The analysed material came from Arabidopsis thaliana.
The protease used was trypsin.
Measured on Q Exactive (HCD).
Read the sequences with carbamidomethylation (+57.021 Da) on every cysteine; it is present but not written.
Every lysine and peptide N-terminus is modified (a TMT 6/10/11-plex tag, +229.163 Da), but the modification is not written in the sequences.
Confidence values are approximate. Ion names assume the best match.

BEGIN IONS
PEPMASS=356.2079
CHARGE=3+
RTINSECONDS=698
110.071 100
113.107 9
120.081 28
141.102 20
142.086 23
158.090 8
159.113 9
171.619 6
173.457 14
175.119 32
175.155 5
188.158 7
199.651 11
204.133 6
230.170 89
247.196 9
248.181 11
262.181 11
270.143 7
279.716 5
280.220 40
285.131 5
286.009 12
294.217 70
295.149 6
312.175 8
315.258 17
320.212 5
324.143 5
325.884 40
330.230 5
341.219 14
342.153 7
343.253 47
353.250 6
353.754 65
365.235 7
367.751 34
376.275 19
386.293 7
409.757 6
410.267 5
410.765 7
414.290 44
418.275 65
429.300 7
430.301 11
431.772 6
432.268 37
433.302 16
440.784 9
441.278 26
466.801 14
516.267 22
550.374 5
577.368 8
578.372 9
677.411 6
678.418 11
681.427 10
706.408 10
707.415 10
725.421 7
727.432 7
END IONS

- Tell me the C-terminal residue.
  Arginine, symbol R.

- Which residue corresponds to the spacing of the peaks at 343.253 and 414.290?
  The two peaks differ by 71.037; this matches alanine (A), residue mass 71.037.

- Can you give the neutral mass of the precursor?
  Result 1065.602 Da; calc: (m/z − 1.00728) × 3.

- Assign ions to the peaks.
  175.119 y1 +R | 312.175 y2 +H | 516.267 y4 +GF | 343.253 b1 +L | 414.290 b2 +A | 158.090 y1-17 | 295.149 y2-17 | 315.258 a1 | 386.293 a2 | 342.153 internal HGF | 110.071 imm(H) | 120.081 imm(F) | 230.170 intact tag

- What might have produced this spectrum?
  LAHGFHR (probable, 95%)

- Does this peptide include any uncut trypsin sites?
  No site was missed.

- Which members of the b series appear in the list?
  b1 and b2.

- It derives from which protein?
  4-coumarate--CoA ligase-like 7 (4CLL7, Q9M0X9), residues 67 to 73 (other genes whose proteins hold it: 1).

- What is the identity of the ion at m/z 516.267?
  What appears at m/z 516.267 is y4, namely the last 4 residues (GFHR), charge 1+.